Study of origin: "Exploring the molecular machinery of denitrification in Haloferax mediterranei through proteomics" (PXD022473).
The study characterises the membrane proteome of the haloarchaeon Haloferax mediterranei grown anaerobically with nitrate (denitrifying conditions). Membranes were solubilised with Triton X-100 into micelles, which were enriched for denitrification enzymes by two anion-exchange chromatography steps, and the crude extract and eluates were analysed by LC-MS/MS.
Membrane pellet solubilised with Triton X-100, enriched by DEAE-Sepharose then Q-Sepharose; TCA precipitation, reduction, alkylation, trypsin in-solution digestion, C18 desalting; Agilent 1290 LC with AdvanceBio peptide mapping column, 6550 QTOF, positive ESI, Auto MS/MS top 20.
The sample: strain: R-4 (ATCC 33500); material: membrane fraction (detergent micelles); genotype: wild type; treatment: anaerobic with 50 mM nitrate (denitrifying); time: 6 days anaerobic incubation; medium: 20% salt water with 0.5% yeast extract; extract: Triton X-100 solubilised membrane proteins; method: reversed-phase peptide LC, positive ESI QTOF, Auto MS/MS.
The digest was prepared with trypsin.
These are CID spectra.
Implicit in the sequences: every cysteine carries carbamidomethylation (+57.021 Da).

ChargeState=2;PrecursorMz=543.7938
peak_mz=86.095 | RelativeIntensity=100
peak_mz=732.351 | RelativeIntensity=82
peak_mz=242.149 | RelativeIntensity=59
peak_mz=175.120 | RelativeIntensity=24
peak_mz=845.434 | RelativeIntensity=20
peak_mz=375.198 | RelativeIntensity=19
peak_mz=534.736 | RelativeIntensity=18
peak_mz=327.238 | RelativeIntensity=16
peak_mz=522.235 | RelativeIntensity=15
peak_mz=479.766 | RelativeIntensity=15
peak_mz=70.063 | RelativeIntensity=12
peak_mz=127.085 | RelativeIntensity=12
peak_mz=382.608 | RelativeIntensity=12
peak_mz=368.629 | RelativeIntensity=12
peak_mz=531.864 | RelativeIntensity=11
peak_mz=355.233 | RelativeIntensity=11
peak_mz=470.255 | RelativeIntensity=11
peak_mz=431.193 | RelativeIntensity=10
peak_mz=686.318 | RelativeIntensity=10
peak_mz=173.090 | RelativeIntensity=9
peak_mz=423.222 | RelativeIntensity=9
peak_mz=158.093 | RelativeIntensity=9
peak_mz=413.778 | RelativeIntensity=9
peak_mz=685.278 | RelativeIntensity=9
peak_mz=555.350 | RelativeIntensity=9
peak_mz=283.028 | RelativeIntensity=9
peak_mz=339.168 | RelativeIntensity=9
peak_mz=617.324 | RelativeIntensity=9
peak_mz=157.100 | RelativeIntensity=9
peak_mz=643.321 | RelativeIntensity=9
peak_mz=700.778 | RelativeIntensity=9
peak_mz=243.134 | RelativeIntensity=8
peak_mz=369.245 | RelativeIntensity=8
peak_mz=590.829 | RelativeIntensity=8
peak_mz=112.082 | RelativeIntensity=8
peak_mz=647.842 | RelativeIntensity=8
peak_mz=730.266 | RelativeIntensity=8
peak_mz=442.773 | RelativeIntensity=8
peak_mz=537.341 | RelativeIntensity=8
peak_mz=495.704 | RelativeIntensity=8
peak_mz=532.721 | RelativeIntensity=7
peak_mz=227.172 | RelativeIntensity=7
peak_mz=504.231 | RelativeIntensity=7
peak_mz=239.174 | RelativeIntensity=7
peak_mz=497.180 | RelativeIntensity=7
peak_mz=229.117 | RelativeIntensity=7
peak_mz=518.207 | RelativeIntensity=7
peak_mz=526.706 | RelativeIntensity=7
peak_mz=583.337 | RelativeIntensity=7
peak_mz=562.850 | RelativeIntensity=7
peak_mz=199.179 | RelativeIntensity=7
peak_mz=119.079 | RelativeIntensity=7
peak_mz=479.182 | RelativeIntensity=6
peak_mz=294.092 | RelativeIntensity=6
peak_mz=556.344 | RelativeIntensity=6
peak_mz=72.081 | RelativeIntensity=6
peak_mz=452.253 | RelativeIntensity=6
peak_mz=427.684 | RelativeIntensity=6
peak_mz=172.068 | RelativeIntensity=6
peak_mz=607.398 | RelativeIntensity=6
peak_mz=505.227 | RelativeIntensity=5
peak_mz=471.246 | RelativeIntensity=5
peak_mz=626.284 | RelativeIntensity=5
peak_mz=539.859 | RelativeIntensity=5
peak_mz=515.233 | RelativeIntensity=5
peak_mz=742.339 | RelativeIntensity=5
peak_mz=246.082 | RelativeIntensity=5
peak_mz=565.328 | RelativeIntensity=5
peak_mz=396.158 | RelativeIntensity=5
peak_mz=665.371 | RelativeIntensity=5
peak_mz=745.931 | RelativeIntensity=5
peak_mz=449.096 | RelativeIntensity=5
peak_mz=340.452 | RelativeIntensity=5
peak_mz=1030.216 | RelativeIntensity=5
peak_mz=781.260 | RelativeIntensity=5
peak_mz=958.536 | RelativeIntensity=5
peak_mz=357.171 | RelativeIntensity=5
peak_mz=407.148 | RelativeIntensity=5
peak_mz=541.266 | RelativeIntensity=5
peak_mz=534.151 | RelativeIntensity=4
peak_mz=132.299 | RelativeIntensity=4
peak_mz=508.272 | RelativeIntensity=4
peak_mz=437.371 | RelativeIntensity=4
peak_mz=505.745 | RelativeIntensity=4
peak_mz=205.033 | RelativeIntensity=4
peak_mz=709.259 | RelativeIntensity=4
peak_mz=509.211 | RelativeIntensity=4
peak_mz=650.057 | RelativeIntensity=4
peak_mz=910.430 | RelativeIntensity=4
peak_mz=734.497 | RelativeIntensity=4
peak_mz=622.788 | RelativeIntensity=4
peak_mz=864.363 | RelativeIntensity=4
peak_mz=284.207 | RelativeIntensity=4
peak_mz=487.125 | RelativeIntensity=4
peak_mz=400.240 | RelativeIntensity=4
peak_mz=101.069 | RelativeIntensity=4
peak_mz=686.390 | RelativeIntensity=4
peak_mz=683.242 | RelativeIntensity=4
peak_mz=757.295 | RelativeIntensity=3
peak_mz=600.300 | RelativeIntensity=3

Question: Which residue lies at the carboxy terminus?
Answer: Residue: arginine (R).

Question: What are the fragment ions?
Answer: 86.095 [immonium L/I], 101.069 [a2], 158.093 [y1-NH3], 175.120 [y1], 229.117 [int ID], 242.149 [b3], 243.134 [int LE], 327.238 [a4], 355.233 [b4], 375.198 [y3], 423.222 [y7^2], 452.253 [b5-H2O], 470.255 [b5], 471.246 [y8-NH3^2], 479.766 [y8^2], 504.231 [y4], 508.272 [y9^2], 555.350 [a6], 565.328 [b6-H2O], 583.337 [b6], 600.300 [y5-NH3], 617.324 [y5], 732.351 [y6], 845.434 [y7]

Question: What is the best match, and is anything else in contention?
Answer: AGLIDLEEAR
Chance of being right: 99%

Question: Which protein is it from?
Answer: NADH oxidase (noxA1, I3RAZ3), residues 367 to 376.